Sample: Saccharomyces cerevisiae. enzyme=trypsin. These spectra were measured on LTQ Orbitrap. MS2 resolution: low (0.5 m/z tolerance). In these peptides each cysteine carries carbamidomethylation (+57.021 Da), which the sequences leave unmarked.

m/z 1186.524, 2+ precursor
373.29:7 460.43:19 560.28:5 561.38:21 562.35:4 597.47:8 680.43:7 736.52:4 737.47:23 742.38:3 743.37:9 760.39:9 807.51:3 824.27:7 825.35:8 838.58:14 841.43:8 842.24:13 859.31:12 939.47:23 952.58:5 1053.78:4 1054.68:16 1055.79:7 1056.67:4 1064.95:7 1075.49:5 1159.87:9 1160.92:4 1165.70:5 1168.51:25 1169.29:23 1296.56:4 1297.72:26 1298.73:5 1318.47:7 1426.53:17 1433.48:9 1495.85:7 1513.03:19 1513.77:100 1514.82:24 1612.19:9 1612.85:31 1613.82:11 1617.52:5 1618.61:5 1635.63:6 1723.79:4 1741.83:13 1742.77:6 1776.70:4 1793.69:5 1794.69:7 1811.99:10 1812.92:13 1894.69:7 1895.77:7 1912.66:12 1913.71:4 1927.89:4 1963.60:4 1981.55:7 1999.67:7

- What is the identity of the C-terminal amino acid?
  That is arginine (R).

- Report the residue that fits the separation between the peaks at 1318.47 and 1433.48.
  It works out to 115.01, which fits aspartate (D) (residue mass 115.03).

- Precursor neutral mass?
  2371.033 Da, where the mass equals 2 times (m/z − 1.00728).

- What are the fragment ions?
  560.28,b5
680.43,y6
737.47,y7
742.38,b7-H2O
743.37,b7-NH3
760.39,b7
838.58,y8
841.43,b8-H2O
842.24,b8-NH3
859.31,b8
939.47,y9
1054.68,y10
1055.79,y10 M+1
1064.95,y20^2
1075.49,b10
1165.70,y11-H2O
1297.72,y12
1298.73,y12 M+1
1318.47,b12
1426.53,y13
1433.48,b13
1495.85,y14-H2O
1513.77,y14
1514.82,y14 M+1
1612.85,y15
1613.82,y15 M+1
1617.52,b15-H2O
1618.61,b15-NH3
1635.63,b15
1723.79,y16-H2O
1741.83,y16
1742.77,y16 M+1
1812.92,y17
1927.89,y18

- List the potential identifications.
  1) NESNDAEVSENEDTTGLTSPTR[Label:13C(6)] - 99%

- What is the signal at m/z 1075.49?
  m/z 1075.49 is labelled b10, which refers to the first 10 residues (NESNDAEVSE), charge 1+.

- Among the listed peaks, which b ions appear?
  b5, b7, b8, b10, b12, b13 and b15.

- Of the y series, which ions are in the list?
  y6, y7, y8, y9, y10, y12, y13, y14, y15, y16, y17, y18 and y20.

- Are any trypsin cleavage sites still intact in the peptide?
  None present.